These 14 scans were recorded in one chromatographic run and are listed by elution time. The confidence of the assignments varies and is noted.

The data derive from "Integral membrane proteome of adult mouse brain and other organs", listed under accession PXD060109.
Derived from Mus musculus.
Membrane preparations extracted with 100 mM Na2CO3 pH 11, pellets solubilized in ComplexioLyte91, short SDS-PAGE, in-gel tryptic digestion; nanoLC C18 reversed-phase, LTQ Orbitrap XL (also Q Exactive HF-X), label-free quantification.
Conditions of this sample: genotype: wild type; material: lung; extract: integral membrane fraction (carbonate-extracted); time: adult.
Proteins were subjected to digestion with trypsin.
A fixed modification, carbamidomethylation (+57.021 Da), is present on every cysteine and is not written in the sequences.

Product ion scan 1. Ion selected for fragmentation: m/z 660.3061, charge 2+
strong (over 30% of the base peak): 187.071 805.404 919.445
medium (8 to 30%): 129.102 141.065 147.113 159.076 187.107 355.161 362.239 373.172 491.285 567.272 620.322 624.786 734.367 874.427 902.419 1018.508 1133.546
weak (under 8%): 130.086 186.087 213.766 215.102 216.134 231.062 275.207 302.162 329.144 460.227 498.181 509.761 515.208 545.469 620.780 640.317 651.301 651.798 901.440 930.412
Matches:
* ADDVNANEESKK (confidence 0.99)
Share of listed intensity explained: 84%
Cleavages seen: 11 of 11
Annotation: y1-H2O at 129.10; y1-NH3 at 130.09; y1 at 147.11; a2 at 159.08; int. NA at 186.09; b2 at 187.07; int. DV-CO at 187.11; int. DV at 215.10; int. SK at 216.13; int. DD at 231.06; y2 at 275.21; int. DVN at 329.14; y3 at 362.24; y8²⁺ at 460.23; y4 at 491.29; b5-NH3 at 498.18; y9²⁺ at 509.76; b5 at 515.21; y10²⁺ at 567.27; y5 at 620.32; y11²⁺ at 624.79; p-H2O²⁺ at 651.30; p-NH3²⁺ at 651.80; y6 at 734.37; y7 at 805.40; y8-H2O at 901.44; y8-NH3 at 902.42; y8 at 919.45; y9 at 1018.51; y10 at 1133.55

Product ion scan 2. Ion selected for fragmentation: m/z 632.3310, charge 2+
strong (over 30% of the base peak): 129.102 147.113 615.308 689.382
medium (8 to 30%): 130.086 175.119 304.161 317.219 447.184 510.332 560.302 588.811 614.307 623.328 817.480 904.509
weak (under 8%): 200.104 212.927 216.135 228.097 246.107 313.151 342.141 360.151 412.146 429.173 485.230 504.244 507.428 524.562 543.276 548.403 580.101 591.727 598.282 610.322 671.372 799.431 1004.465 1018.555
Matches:
* SGTNSKPSSTGLK (confidence 0.99)
Share of listed intensity explained: 63%
Cleavages seen: 9 of 12
Annotation: y1-H2O at 129.10; y1-NH3 at 130.09; y1 at 147.11; int. SK at 216.14; b3-H2O at 228.10; b3 at 246.11; y3 at 317.22; b4-H2O at 342.14; b4 at 360.15; b5-H2O at 429.17; b5 at 447.18; int. PSSTGL at 543.28; y11²⁺ at 560.30; y12²⁺ at 588.81; p-H2O²⁺ at 623.33; y7-H2O at 671.37; y7 at 689.38; y8 at 817.48; y9 at 904.51; b11 at 1004.47; y10 at 1018.56

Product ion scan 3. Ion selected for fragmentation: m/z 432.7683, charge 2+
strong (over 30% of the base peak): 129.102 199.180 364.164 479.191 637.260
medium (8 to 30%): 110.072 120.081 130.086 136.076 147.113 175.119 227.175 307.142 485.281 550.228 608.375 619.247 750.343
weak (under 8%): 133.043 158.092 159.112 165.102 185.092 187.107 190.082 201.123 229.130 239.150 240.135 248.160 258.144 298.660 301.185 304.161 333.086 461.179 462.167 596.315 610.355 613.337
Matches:
* KQPPLPGK (confidence 0.90)
Share of listed intensity explained: 18%
Cleavages seen: 3 of 7
Annotation: y1-H2O at 129.10; y1-NH3 at 130.09; y1 at 147.11; y2-NH3 at 187.11; b2-H2O at 239.15; b2-NH3 at 240.14; y3 at 301.19; y6 at 608.38

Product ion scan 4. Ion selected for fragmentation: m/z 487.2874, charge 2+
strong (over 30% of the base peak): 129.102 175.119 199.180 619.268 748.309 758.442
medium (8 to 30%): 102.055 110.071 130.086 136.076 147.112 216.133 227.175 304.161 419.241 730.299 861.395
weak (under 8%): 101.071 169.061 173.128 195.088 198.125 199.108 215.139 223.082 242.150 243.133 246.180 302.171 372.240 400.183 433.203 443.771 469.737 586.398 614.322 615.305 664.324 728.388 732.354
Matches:
* SKGDINLVK (confidence 0.99)
Share of listed intensity explained: 32%
Cleavages seen: 6 of 8
Annotation: y1-H2O at 129.10; y1-NH3 at 130.09; y1 at 147.11; b2-H2O at 198.13; b2-NH3 at 199.11; b2 at 216.13; y2 at 246.18; y8²⁺ at 443.77; y5 at 586.40; b6 at 615.31; b7 at 728.39; y7 at 758.44
Likely co-fragmented peptide: LLEGEEER, 2+, precursor 487.74. Ions: y1 at 175.12; b2 at 227.18; y2 at 304.16; y3 at 433.20; y5 at 619.27; y6 at 748.31; y7 at 861.40

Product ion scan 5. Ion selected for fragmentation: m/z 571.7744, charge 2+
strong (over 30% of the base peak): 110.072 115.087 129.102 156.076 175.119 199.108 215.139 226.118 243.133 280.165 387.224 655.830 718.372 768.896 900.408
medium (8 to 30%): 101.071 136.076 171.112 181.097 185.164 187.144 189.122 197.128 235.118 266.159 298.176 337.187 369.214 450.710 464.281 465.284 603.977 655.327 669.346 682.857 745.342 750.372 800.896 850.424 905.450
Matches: none found

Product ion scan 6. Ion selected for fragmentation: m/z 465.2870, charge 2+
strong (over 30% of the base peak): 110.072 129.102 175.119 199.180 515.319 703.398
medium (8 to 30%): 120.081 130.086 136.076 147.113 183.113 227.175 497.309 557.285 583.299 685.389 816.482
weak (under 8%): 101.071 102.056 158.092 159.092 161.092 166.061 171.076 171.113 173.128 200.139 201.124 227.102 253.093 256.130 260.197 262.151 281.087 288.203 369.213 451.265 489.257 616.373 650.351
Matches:
* LISTPGTLK (confidence 0.99)
Share of listed intensity explained: 58%
Cleavages seen: 5 of 8
Annotation: y1-H2O at 129.10; y1-NH3 at 130.09; y1 at 147.11; a2 at 199.18; y4-NH3²⁺ at 201.12; b2 at 227.18; int. TPG at 256.13; y2 at 260.20; int. PGTL at 369.21; y5-H2O at 497.31; y5 at 515.32; y7-H2O at 685.39; y7 at 703.40; y8 at 816.48

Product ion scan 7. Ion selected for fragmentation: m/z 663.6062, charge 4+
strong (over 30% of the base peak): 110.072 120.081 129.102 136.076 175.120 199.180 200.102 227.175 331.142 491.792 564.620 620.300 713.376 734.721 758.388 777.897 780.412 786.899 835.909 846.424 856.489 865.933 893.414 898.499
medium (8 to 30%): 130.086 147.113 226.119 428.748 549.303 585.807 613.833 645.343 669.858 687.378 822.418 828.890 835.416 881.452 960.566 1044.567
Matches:
* AQLHVQGLLHESGPSDDRIVVPQR (confidence 0.90)
Share of listed intensity explained: 52%
Cleavages seen: 10 of 23
Annotation: imm. H at 110.07; y1 at 175.12; int. LL-CO at 199.18; b2 at 200.10; int. PQ at 226.12; int. LL at 227.18; y8²⁺ at 491.79; b5 at 549.30; y15³⁺ at 564.62; b11²⁺ at 613.83; y12²⁺ at 669.86; y13²⁺ at 713.38; y20³⁺ at 734.72; b15²⁺ at 777.90; y21³⁺ at 780.41; b16²⁺ at 835.42; y15²⁺ at 846.42; b9 at 960.57

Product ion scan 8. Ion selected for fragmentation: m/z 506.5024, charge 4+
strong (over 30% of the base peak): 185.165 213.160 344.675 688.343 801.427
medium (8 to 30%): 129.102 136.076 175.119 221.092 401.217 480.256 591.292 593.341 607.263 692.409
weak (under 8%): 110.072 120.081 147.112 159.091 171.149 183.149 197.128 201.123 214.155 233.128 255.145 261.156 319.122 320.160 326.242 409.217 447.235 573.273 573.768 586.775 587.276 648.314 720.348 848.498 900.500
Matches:
* QLVEGHHEPYLLCWNK (confidence 0.90)
Share of listed intensity explained: 13%
Cleavages seen: 5 of 15
Annotation: imm. H at 110.07; y1-H2O at 129.10; imm. Y at 136.08; y1 at 147.11; imm. W at 159.09; a2 at 214.16; y2 at 261.16; y3 at 447.24; b10-H2O²⁺ at 586.78; y4 at 607.26; y5 at 720.35
Likely co-fragmented peptide: YGVVIASFR, 2+, precursor 506.28. Ions: y1 at 175.12; b2 at 221.09; b3 at 320.16; y3 at 409.22; y4 at 480.26; y5 at 593.34; y6 at 692.41; y8 at 848.50

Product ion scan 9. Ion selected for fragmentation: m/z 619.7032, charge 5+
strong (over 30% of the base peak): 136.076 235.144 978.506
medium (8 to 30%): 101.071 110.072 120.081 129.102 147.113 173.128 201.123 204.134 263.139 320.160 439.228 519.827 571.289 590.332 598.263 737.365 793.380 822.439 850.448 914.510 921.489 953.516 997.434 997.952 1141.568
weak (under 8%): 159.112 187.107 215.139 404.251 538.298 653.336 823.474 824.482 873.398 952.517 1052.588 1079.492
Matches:
* ISTHLVSTVYTQDQHLHNFFQYCQK (confidence 0.90)
Share of listed intensity explained: 29%
Cleavages seen: 5 of 24
Annotation: imm. Q at 101.07; imm. H at 110.07; imm. F at 120.08; y1-H2O at 129.10; imm. Y at 136.08; y1 at 147.11; a2 at 173.13; b2 at 201.12; b4 at 439.23; y4 at 598.26; y6 at 873.40

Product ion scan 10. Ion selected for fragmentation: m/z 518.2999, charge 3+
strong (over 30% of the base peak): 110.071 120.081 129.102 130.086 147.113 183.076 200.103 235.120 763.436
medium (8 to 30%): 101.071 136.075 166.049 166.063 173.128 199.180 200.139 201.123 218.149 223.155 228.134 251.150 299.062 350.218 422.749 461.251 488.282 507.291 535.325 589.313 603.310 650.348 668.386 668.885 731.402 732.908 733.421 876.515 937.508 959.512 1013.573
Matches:
* AQQVIHIIDFGLAK (confidence 0.99)
Share of listed intensity explained: 75%
Cleavages seen: 8 of 13
Annotation: imm. Q at 101.07; imm. H at 110.07; imm. F at 120.08; y1-H2O at 129.10; y1-NH3 at 130.09; y1 at 147.11; b2-NH3 at 183.08; b2 at 200.10; y2-H2O at 200.14; y2-NH3 at 201.12; y2 at 218.15; int. IH-CO at 223.16; int. QV at 228.13; int. IH at 251.15; int. VIH at 350.22; y9²⁺ at 507.29; y5 at 535.33; b11-NH3²⁺ at 603.31; y6 at 650.35; y12-NH3²⁺ at 668.89; y13-NH3²⁺ at 732.91; y7 at 763.44; y8 at 876.52; y9 at 1013.57

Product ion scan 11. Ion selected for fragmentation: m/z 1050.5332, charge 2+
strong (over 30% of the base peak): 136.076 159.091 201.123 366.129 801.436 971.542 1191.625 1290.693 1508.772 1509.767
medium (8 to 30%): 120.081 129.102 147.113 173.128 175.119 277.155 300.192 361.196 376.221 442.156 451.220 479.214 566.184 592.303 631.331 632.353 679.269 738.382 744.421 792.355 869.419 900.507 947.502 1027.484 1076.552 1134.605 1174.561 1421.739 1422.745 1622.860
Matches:
* SDYLLSMVGYAVGLGNVWR (confidence 0.99)
Share of listed intensity explained: 75%
Cleavages seen: 14 of 18
Annotation: imm. Y at 136.08; imm. W at 159.09; int. LS-CO at 173.13; y1 at 175.12; int. LS at 201.12; int. YL at 277.16; y2 at 361.20; b3 at 366.13; a4 at 451.22; b4 at 479.21; b5 at 592.30; y5 at 631.33; y6 at 744.42; b7-H2O at 792.36; y7 at 801.44; y8 at 900.51; y9 at 971.54; y10 at 1134.61; y11 at 1191.63; y12 at 1290.69; y13 at 1421.74; y13 isotope at 1422.75; y14 at 1508.77; y14 isotope at 1509.77
Likely co-fragmented peptide: NNPEYSSFFGVMGASSAMVFSAMGAAYGTAK, 3+, precursor 1050.80. Ions: y1 at 147.11; y4 at 376.22; y8 at 738.38; y9 at 869.42; y11 at 1027.48; y12 at 1174.56

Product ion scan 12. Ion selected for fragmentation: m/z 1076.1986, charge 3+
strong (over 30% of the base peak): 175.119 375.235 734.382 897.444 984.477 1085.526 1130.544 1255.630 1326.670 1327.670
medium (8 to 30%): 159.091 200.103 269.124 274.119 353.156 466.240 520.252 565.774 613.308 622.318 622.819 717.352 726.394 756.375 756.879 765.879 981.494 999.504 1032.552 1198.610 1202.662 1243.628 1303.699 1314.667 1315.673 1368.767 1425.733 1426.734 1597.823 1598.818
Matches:
* SVCETVLM(+15.99)DFDALVQAQTGLGTAAVIVMDR (confidence 0.60)
* another sequence or form (confidence 0.40)
Annotation: y1 at 175.12; y4 at 520.25; y10 at 1032.55; y12 at 1202.66; y13 at 1303.70

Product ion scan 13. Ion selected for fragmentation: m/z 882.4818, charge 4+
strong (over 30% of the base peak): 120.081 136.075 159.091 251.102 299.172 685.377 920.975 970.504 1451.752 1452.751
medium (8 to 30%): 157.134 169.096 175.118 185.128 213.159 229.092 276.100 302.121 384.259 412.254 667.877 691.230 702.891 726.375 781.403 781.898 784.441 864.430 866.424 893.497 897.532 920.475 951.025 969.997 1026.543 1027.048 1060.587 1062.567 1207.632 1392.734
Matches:
* ALGGIGPVDLLVNNAALVIM(+15.99)QPFLEVTKEAFDR (confidence 0.90)
Share of listed intensity explained: 50%
Cleavages seen: 11 of 32
Annotation: imm. F at 120.08; a2 at 157.13; y1 at 175.12; b2 at 185.13; b4 at 299.17; a5 at 384.26; b5 at 412.25; y12²⁺ at 726.38; y13-H2O²⁺ at 781.40; y13-NH3²⁺ at 781.90; y7 at 866.42; b10 at 893.50; y15²⁺ at 920.48; y15²⁺ isotope at 920.98; y16²⁺ at 970.00; y16²⁺ isotope at 970.50; y17²⁺ at 1026.54; y17²⁺ isotope at 1027.05; y10 at 1207.63; y12 at 1451.75; y12 isotope at 1452.75

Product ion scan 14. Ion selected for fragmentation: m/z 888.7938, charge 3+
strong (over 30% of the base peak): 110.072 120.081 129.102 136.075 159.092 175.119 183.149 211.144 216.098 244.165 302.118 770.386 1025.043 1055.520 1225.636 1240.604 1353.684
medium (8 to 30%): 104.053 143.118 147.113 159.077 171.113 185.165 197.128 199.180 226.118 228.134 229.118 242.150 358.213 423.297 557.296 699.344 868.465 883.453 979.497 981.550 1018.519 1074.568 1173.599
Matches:
* TNLDLVLDWLQGAGLGDIATEFFR (confidence 0.90)
Share of listed intensity explained: 38%
Cleavages seen: 9 of 23
Annotation: imm. F at 120.08; imm. W at 159.09; y1 at 175.12; b2 at 216.10; int. GLG at 228.13; int. AGL at 242.15; b5 at 557.30; y5 at 699.34; y6 at 770.39; y7 at 883.45; y9 at 1055.52; y11 at 1225.64; y13 at 1353.68